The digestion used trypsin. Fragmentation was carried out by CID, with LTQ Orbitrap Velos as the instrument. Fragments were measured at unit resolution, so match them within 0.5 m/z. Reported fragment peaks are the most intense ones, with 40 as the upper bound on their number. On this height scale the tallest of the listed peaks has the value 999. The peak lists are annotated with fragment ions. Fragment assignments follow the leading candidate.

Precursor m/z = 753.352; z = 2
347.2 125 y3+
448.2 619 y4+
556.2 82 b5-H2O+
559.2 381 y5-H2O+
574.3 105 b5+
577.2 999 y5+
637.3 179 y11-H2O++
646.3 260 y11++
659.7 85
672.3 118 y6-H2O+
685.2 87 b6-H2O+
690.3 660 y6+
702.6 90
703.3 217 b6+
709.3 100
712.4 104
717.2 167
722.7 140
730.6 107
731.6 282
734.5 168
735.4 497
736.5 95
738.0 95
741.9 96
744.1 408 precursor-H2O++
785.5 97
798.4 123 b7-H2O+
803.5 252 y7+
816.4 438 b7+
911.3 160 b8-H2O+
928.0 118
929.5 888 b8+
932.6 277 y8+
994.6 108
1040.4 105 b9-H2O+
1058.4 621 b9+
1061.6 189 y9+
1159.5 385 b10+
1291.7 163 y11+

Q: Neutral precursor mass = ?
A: 1504.689 Da, from (m/z − 1.00728) × 2.

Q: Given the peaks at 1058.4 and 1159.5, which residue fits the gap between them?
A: Gap: 101.1 | Match: threonine (T) | Residue mass: 101.0

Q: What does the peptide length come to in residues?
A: 13 amino acid residues.

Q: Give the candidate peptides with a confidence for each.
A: DVTEEELLETGDR (confident, 99%)

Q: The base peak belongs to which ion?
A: That's y5+ at m/z 577.2, in other words the last 5 residues (ETGDR), charge 1+.

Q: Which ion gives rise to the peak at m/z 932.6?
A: The ion at m/z 932.6 is y8+, corresponding to the last 8 residues (ELLETGDR), charge 1+.

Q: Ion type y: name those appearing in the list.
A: y3, y4, y5, y6, y7, y8, y9 and y11.